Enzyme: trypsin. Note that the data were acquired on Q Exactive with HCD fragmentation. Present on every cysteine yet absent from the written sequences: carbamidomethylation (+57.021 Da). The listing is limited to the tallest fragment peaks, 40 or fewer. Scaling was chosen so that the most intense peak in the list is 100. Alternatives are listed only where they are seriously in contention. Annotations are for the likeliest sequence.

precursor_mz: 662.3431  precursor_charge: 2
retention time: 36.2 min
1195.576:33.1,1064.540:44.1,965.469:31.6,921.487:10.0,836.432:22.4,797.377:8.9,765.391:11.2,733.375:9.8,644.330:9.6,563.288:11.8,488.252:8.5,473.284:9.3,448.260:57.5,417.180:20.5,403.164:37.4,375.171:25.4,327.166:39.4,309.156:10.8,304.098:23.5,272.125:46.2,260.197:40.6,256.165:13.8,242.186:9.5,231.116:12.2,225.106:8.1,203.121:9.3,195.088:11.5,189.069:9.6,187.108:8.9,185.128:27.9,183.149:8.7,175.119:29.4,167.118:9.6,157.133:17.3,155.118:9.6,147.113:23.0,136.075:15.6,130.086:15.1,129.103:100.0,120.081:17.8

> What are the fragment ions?
1064.540 = y9, 1195.576 = y10, 965.469 = y8, 175.119 = y1, 836.432 = y7, 136.075 = imm. Y, 765.391 = y6, 473.284 = y4, 488.252 = b4

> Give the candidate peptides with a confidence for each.
KMVEAYEQGLR (confidence 0.99)

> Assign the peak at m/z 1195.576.
The peak at m/z 1195.576 is the ion y10, which here means the last 10 residues (MVEAYEQGLR), charge 1+.

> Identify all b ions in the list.
b4.

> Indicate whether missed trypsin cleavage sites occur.
The count is 1, after K1.

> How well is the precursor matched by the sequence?
The expected m/z is 662.3399, making the error +4.8 ppm.